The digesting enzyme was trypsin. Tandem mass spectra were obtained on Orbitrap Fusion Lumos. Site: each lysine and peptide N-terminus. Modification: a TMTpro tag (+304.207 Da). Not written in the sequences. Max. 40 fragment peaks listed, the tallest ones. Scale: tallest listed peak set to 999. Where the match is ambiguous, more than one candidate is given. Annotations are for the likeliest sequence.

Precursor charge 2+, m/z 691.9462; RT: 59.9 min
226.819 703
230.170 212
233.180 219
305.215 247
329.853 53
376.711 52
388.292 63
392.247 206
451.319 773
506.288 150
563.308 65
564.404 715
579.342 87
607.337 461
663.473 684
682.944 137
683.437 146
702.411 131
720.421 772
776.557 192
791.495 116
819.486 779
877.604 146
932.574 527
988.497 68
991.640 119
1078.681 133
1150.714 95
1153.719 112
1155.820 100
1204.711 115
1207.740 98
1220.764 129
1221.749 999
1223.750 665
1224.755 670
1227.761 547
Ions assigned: y1 +K 451.319 | y2 +L 564.404 | y3 +V 663.473 | y4 +I 776.557 | y5 +T 877.604 | y6 +N 991.640 | b1 +S 392.247 | b2 +N 506.288 | b3 +T 607.337 | b4 +I 720.421 | b5 +V 819.486 | b6 +L 932.574 | b4-H2O 702.411 | a3 579.342 | a5 791.495 | precursor-H2O(2+) 682.944 | precursor-NH3(2+) 683.437 | whole tag 305.215
Top candidate: SNTIVLK (99%)
Modified residues: only the fixed ones | Chemical formula: C50[13C]14H113N11[15N]4O17 | Calculated monoisotopic mass: 1381.8790 Da | Mass error: -0.8 ppm | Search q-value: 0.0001 | Order taken from the database: none